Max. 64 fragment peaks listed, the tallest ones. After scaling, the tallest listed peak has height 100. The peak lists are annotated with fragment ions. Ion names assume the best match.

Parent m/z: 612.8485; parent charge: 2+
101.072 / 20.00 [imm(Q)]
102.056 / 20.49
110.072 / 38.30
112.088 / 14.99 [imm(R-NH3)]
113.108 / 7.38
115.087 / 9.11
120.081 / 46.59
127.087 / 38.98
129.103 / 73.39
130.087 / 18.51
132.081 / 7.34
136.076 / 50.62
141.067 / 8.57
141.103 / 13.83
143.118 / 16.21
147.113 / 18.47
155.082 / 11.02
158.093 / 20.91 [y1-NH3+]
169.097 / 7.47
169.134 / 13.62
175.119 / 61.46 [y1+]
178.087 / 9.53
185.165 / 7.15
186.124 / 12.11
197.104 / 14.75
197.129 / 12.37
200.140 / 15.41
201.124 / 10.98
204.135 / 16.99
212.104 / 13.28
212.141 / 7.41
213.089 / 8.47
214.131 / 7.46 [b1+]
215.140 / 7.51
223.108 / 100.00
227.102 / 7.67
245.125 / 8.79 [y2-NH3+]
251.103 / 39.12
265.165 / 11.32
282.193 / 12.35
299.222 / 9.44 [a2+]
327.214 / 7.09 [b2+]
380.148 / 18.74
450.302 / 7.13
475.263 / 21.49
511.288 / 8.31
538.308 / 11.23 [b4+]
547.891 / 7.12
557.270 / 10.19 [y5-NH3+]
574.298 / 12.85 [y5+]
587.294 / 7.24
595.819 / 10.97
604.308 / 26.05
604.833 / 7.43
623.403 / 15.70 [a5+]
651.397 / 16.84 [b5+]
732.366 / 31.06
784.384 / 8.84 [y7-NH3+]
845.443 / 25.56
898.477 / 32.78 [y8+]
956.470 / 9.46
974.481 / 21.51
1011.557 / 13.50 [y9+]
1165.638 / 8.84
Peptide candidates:
* (cam)-RLPNLPSQSR, 85%
* other, 15%
Mods: carbamidomethylation on the N-terminus; Calculated mass: 1223.6735 Da; Precursor error: +7.3 ppm; Explained intensity: 23%; Protein match: Zinc finger protein 638 (ZNF638, Q14966); Taxon: Homo sapiens; Neutral mass: 1223.682 Da

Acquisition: Species listed for the study: Escherichia coli and Homo sapiens. The sample: strain: HEK-293; material: cells; method: Q Exactive, data-dependent HCD, unlabeled. Peptides were generated by digestion with trypsin. Fragmentation by HCD.